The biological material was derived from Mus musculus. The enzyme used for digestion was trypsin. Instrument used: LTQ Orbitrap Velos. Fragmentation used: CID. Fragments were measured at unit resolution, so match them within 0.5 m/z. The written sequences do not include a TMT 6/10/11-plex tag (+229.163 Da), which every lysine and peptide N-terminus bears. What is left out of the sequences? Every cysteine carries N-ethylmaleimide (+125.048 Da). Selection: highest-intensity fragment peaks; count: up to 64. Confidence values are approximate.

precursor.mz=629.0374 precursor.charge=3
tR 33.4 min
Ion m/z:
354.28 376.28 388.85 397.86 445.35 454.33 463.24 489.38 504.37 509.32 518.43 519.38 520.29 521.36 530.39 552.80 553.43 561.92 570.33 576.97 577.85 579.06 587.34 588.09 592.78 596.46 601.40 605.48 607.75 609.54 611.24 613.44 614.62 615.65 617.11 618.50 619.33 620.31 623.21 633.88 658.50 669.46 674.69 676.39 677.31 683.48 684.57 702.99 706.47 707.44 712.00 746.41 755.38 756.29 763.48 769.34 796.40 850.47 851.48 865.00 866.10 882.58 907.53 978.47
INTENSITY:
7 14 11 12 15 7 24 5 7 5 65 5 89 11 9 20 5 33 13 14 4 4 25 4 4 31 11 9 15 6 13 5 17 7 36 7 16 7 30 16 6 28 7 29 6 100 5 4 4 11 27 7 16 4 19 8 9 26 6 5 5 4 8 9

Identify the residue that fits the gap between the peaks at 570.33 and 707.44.
The distance between the peaks is 137.11, which fits the residue mass of histidine (H), 137.06.

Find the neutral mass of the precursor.
M = (m/z − 1.00728) × 3 = 1884.090 Da.

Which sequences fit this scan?
NLLHSLQSSGVGSK - 0.99

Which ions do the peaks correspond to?
y(1) = 376.28, y(2) = 463.24, y(3) = 520.29, y(4) = 619.33, y(5) = 676.39, y(6) = 763.48, y(7) = 850.47, y(8) = 978.47, b(3) = 570.33, b(4) = 707.44, b(4)^2 = 354.28, b(5)^2 = 397.86, b(6) = 907.53, b(6)^2 = 454.33, b(7)^2 = 518.43, b(8)^2 = 561.92, b(9)^2 = 605.48, b(10)^2 = 633.88, b(11)^2 = 683.48, b(12)^2 = 712.00, b(13)^2 = 755.38, y(4)-18 = 601.40, b(8)-18^2 = 552.80, b(9)-18^2 = 596.46, p-18^3 = 623.21, y(3)+i = 521.36, y(4)+i = 620.31, y(5)+i = 677.31, y(7)+i = 851.48

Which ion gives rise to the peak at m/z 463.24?
That's y(2) at m/z 463.24, in other words the last 2 residues (SK), charge 1+.

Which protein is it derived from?
Stalled ribosome sensor GCN1 (Gcn1, E9PVA8), residues 88 to 101.

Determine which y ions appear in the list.
y1, y2, y3, y4, y5, y6, y7 and y8.